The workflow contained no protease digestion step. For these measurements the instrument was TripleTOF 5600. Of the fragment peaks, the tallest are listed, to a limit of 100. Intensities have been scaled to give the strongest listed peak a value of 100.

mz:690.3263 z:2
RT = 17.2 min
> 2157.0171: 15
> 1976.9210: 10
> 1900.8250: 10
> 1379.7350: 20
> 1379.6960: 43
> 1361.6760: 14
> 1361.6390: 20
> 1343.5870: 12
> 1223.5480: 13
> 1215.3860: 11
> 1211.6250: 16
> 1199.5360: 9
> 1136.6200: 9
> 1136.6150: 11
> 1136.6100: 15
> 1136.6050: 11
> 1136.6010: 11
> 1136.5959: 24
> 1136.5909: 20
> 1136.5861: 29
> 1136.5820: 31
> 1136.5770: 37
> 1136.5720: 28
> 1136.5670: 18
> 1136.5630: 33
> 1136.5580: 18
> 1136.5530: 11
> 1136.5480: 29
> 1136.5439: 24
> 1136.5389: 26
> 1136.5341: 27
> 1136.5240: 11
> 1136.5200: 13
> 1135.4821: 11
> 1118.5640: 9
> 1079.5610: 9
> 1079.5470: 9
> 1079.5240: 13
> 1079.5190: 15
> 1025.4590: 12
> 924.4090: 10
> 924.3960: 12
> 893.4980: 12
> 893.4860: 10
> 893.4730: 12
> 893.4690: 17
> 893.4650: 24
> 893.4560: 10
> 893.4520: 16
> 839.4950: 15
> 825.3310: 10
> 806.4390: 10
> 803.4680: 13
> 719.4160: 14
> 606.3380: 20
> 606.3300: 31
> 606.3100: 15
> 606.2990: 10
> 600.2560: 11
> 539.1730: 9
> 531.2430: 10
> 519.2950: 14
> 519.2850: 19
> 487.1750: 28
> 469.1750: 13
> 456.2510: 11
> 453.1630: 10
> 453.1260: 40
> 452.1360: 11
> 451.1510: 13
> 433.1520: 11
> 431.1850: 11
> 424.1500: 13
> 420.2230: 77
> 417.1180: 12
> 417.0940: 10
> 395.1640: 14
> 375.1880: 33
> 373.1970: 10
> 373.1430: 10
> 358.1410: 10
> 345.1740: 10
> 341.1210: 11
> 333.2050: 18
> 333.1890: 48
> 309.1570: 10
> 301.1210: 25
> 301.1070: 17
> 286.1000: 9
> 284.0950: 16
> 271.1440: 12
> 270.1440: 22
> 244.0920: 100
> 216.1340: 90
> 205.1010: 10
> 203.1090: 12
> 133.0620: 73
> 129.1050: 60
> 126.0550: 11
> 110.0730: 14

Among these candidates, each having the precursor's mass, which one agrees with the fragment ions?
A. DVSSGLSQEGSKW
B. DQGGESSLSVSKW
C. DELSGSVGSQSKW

B = DQGGESSLSVSKW.

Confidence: 0.99
Fragment ions: 205.10 is y1; 244.09 is b2; 333.19 is y2; 358.14 is b4; 375.19 is internal SSLS; 420.22 is y3; 469.18 is b5-H2O; 487.18 is b5; 519.30 is y4; 606.33 is y5; 719.42 is y6; 806.44 is y7; 893.47 is y8; 1079.55 is y10; 1118.56 is y11-H2O; 1136.56 is y11